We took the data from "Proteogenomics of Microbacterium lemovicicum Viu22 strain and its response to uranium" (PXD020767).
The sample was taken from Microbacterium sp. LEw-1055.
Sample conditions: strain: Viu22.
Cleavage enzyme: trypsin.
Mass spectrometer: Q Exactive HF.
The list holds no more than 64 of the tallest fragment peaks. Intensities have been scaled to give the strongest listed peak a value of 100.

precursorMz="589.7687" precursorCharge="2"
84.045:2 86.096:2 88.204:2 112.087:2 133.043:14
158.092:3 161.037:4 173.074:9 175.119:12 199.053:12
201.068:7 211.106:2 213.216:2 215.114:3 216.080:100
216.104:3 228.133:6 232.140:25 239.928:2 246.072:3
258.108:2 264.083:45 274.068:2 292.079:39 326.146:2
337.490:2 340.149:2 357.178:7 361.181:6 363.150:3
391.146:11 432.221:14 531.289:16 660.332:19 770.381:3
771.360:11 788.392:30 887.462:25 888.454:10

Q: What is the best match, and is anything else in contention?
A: C[Carbamidomethyl]MVQEVAEGR
Confidence: 99%

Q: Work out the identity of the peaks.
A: y1 (175.119), y2 (232.140), y3 (361.181), y4 (432.221), y5 (531.289), y6 (660.332), y7 (788.392), y8 (887.462), b2 (292.079), b3 (391.146), y1-NH3 (158.092), y2-NH3 (215.114), y7-H2O (770.381), y7-NH3 (771.360), b2-H2O (274.068), a1 (133.043), a2 (264.083), a3 (363.150), int. VQ (228.133), int. QE (258.108), int. VQE (357.178), imm. E-H2O (84.045), imm. R-NH3 (112.087)

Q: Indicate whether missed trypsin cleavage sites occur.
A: None were missed.

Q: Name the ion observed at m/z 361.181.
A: Ion: y3. m/z: 361.181. Corresponds to the last 3 residues (EGR), charge 1+.

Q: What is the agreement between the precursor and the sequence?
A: Error in ppm: +0.7 (calculated m/z 589.7683).

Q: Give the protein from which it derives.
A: Succinate dehydrogenase flavoprotein subunit (NS220_07595, A0A147EXT3, Microbacterium testaceum), residues 307 to 316 (other genes whose proteins hold it: 3).